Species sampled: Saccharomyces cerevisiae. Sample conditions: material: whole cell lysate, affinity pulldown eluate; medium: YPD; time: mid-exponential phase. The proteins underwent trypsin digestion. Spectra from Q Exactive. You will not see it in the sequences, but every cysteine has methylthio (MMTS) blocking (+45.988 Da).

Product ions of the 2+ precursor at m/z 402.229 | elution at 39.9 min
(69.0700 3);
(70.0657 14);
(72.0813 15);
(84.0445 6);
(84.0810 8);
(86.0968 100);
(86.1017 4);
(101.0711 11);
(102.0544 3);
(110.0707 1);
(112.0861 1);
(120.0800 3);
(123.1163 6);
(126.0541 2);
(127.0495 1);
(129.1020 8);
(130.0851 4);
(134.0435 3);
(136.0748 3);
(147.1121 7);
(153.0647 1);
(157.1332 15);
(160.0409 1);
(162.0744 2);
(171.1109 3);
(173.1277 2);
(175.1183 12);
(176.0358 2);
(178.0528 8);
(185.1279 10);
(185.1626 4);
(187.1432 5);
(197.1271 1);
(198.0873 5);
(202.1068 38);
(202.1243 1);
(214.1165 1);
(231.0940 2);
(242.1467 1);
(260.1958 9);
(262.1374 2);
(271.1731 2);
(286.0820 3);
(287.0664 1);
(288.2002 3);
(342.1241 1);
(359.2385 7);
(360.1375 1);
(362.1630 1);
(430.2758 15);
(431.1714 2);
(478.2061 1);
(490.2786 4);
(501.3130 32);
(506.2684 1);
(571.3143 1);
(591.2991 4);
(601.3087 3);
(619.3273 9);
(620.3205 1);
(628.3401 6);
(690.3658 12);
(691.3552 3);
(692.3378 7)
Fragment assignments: imm. L/I (86.10) | a2 (157.13) | y6 (690.37) | b2 (185.13) | y5 (619.33) | y2 (260.20) | y1-H2O (129.10) | imm. K-NH3 (84.08) | y1 (147.11) | imm. E-H2O (84.04) | y1-NH3 (130.09) | imm. E (102.05) | internal-ETE (360.14)
Interpretation: LAETEIK
Match confidence: 0.98
Calculated mass: 802.4436 Da | Share of listed intensity explained: 42% | Backbone bonds with an ion: 4 of 6 | Precursor neutral mass: 802.443 Da | Residues whose order the peaks leave open: E3-E5